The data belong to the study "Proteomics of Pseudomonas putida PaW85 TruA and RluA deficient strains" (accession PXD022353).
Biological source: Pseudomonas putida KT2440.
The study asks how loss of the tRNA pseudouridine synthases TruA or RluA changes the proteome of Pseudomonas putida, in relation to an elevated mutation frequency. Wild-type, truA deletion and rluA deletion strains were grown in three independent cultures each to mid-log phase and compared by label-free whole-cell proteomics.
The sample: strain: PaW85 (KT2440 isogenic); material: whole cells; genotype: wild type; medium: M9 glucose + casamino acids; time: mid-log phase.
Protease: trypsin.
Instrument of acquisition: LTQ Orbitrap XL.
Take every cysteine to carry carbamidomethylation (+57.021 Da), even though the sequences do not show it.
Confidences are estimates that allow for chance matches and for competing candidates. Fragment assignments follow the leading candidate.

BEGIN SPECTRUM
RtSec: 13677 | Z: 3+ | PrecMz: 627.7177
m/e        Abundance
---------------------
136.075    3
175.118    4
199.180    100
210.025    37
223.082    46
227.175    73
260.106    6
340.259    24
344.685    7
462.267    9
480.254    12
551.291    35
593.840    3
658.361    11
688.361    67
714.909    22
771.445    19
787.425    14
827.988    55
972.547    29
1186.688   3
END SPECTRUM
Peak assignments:
mz,ion
175.118,y1 +R
462.267,y4 +SIS
688.361,y6 +PE
344.685,y6^2
787.425,y7 +V
972.547,y9 +GK
1186.688,y11 +TL
593.840,y11^2
658.361,y12^2 +E
714.909,y13^2 +L
771.445,y14^2 +L
827.988,y15^2 +L
227.175,b2 +LI
340.259,b3 +L
199.180,a2
Rank 1: LILLLETLGKVPESISR
Posterior probability: 0.50
Other contenders: LLLLIETLGKVPESISR (0.50)
Leucine and isoleucine cannot be told apart here.
Measured neutral mass: 1880.131 Da